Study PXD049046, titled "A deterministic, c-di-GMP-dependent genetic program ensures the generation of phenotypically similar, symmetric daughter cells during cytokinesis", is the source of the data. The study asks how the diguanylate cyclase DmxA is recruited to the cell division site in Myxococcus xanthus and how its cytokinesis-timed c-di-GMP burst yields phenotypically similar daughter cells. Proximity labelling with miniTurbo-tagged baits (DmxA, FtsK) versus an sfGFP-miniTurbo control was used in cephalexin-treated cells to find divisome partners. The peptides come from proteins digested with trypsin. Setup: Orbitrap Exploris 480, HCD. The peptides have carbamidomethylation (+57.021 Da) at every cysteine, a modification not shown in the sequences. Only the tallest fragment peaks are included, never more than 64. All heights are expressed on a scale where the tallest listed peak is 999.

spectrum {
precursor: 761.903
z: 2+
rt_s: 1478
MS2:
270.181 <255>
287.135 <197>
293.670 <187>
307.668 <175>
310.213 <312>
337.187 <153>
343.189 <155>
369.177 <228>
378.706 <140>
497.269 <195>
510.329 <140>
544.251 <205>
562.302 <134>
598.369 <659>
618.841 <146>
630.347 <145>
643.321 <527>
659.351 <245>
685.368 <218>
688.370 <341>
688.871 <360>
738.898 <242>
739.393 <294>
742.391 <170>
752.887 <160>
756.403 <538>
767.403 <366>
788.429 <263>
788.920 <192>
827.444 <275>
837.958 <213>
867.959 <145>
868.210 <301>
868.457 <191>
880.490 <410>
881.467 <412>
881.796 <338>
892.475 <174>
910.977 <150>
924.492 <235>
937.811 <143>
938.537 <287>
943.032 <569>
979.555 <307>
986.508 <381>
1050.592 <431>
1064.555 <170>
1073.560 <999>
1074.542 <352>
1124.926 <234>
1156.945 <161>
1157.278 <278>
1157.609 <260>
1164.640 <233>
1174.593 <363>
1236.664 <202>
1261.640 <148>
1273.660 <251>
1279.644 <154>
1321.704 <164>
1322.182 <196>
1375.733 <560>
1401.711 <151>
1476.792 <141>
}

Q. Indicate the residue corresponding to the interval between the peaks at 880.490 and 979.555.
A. The residue matching the gap of 99.065 is valine (V), residue mass 99.068.

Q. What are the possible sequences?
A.
#1 TGGAWAVIHADSLPK [near certain]

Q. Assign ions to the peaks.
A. 630.347 y6, 767.403 y7 +H, 880.490 y8 +I, 979.555 y9 +V, 1050.592 y10 +A, 1236.664 y11 +W, 618.841 y11²⁺, 287.135 b4, 544.251 b6 +WA, 643.321 b7 +V, 756.403 b8 +I, 1279.644 b13, 1261.640 b13-H2O

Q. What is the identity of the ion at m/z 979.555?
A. The identity of the m/z 979.555 peak is y9: the last 9 residues (VIHADSLPK), charge 1+.